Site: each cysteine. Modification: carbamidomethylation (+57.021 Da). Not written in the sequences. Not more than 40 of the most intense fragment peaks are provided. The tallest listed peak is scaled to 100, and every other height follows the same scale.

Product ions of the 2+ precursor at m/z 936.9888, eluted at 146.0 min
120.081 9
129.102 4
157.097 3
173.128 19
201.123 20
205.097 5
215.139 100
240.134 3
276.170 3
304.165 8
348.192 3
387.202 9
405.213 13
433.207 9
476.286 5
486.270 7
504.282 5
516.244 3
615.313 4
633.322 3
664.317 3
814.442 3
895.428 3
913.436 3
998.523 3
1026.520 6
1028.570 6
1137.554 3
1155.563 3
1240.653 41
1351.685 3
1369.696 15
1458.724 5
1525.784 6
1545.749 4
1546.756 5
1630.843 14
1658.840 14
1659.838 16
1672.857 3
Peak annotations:
* 120.081 = immonium F
* 129.102 = internal GV-CO
* 157.097 = internal GV
* 173.128 = a(2)
* 201.123 = b(2)
* 205.097 = internal FG
* 215.139 = y(2)
* 304.165 = internal VFG
* 348.192 = b(3)
* 387.202 = b(4)-H2O
* 405.213 = b(4)
* 433.207 = internal FGVE
* 476.286 = a(5)
* 486.270 = b(5)-H2O
* 504.282 = b(5)
* 615.313 = b(6)-H2O
* 633.322 = b(6)
* 814.442 = y(8)
* 1028.570 = y(10)
* 1240.653 = y(12)
* 1351.685 = y(13)-H2O
* 1369.696 = y(13)
* 1458.724 = b(14)
* 1525.784 = y(15)
* 1545.749 = b(15)
* 1546.756 = b(15) isotope
* 1630.843 = a(16)
* 1658.840 = b(16)
* 1659.838 = b(16) isotope
* 1672.857 = y(16)
Possible peptides:
1) TVFGVEPDLTREGGSIPV, secure
Modified residues: none
Formula: C83H133N21O28
Theoretical neutral mass: 1871.9629 Da
Precursor error: +0.1 ppm
Intensity explained: 92%
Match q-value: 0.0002
Protein match: Cytosolic non-specific dipeptidase (CNDP2, Q96KP4)
Residues: 403-420
Species: Homo sapiens
Order not fixed by the main ion series: T1-V2, P7-D8, L9-T10, R11-G14, P17-V18

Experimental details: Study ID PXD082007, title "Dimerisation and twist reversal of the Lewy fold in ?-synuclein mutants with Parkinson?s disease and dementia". The sample was obtained from Homo sapiens. The sample: material: brain; extract: sarkosyl-insoluble fraction; method: label-free LC-MS/MS, Q Exactive Plus. The protease here was trypsin. Fragmentation technique: HCD.